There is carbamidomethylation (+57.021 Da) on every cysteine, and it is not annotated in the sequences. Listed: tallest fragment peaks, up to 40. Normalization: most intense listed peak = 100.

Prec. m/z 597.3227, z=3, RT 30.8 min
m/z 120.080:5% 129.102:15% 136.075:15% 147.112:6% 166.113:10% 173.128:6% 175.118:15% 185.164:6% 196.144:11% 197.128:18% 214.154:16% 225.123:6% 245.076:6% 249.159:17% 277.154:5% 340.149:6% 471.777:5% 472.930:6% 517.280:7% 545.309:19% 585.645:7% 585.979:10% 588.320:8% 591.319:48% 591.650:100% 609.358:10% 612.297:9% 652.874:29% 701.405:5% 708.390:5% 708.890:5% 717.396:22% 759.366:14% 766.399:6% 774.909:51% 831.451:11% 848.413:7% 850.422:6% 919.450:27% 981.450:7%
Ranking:
1. QLDESKFQIIAGERR 99%
Modifications: none; Molecular formula: C77H128N24O25; Precursor error: -1.1 ppm; Cleavages seen: 12 of 14; Precursor neutral mass: 1788.946 Da
Marked peaks: y(1) +R (175.118), y(2)++ +R (166.113), y(4) +GE (517.280), y(5) +A (588.320), y(6) +I (701.405), y(8)++ +QI (471.777), y(9)++ +F (545.309), y(10)++ +K (609.358), y(11)++ +S (652.874), y(12)++ +E (717.396), y(13)++ +D (774.909), y(14)++ +L (831.451), b(7) (848.413), y(12)-H2O++ (708.390), y(13)-NH3++ (766.399), b(2)-NH3 (225.123), b(3)-NH3 (340.149), a(2) (214.154), parent-H2O+++ (591.319), parent-NH3+++ (591.650), internal DE (245.076), imm F (120.080), y(12)-H2O++ iso1 (708.890)

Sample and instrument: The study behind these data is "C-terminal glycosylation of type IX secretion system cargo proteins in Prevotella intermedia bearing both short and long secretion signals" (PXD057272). The sample was obtained from Prevotella intermedia ATCC 25611 = DSM 20706. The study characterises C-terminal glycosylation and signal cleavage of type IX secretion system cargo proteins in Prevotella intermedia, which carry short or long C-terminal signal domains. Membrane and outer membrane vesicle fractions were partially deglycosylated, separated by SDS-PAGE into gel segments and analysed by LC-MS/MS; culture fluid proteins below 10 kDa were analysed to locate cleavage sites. Experimental condition: strain: ATCC 25611; medium: brain-heart infusion and tryptic soy broth with hemin, vitamin K and cysteine; time: 24 h growth. Protein cleavage by trypsin. What were the spectra measured on? Orbitrap Fusion Lumos.